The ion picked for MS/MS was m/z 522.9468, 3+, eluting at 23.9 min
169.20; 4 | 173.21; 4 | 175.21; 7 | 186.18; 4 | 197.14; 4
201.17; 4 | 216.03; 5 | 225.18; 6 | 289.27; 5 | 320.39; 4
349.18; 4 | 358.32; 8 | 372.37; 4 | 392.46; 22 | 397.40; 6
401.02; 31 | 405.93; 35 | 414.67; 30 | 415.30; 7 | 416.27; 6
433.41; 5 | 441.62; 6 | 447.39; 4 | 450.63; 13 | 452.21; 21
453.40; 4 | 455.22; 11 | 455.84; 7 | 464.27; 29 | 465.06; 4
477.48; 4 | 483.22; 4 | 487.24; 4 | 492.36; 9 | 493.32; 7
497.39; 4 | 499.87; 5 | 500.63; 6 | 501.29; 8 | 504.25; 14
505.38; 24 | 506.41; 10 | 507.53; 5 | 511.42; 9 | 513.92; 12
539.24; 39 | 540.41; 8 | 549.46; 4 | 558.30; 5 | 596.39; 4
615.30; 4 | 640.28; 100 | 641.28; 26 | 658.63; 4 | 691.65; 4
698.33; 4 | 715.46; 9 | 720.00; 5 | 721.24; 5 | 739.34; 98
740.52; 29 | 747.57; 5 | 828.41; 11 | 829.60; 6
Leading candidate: (cam)-KGEKNTIVTSYNR, probability 55%; else K(cam)GEKNTIVTSYNR, probability 10%; else KGEK(cam)NTIVTSYNR, probability 5%
Measured neutral mass: 1565.819 Da
Ion assignments, taking the likeliest candidate:
y1: 175.21
b1: 186.18
y2: 289.27
b6++: 358.32
b7-H2O++: 405.93
b7++: 414.67
y3: 452.21
y3 13C: 453.40
b8++: 464.27
b4-NH3: 483.22
y4: 539.24
y4 13C: 540.41
b10++: 558.30
y5: 640.28
y5 13C: 641.28
b6: 715.46
y6: 739.34
y6 13C: 740.52
b7: 828.41
b7 13C: 829.60

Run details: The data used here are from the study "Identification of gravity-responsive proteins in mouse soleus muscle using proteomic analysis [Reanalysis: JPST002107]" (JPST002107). Species sampled: Mus musculus. The protein sample was treated with trypsin for digestion. Spectra were acquired by CID fragmentation; the instrument was LTQ Orbitrap Elite. The fragment scans are low resolution (about ±0.5 m/z).